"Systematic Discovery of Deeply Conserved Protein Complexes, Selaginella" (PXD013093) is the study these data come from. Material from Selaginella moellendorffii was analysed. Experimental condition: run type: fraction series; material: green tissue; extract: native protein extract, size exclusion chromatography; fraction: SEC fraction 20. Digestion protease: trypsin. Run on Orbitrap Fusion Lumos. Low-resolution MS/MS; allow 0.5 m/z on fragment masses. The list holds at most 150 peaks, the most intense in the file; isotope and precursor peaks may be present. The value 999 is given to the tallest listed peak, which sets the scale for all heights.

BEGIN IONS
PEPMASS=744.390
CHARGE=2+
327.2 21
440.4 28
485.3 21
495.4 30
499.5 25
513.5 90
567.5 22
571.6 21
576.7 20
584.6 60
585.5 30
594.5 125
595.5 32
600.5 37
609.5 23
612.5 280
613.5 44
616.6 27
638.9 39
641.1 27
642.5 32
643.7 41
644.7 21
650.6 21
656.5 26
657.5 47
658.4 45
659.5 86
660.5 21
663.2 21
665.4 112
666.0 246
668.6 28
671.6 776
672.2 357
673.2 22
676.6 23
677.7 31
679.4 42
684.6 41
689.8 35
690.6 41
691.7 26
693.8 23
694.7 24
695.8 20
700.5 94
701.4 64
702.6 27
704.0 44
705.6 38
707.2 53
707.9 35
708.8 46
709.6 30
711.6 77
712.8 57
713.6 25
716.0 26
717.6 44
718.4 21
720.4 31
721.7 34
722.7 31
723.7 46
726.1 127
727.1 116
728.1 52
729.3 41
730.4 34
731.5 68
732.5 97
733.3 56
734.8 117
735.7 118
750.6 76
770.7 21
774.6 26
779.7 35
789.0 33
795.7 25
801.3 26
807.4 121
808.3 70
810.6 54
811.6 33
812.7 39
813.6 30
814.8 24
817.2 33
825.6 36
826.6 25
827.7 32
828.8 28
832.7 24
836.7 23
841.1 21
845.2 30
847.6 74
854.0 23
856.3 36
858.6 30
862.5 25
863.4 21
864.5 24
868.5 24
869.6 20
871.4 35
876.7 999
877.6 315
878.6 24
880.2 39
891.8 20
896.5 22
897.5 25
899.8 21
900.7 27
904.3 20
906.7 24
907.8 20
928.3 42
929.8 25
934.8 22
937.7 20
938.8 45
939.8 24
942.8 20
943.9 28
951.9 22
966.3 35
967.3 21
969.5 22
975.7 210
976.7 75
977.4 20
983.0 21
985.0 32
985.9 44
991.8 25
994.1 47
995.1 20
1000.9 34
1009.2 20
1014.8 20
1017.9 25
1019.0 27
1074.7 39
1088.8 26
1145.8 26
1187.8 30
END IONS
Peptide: LGDGGLVPGFEEGIK (near certain, 99%)
Molecular formula: C67H106N16O22
Theoretical neutral mass: 1486.7668 Da
Matched intensity: 28%
Cleavages seen: 4 of 14
Observed mass: 1486.765 Da
Explained peaks: 876.7 y8, 975.7 y9, 1088.8 y10, 659.5 y13(2+), 513.5 b6, 612.5 b7, 495.4 b6-H2O, 594.5 b7-H2O, 735.7 prec-H2O(2+), 595.5 b7-H2O isotope, 613.5 b7 isotope, 877.6 y8 isotope, 976.7 y9 isotope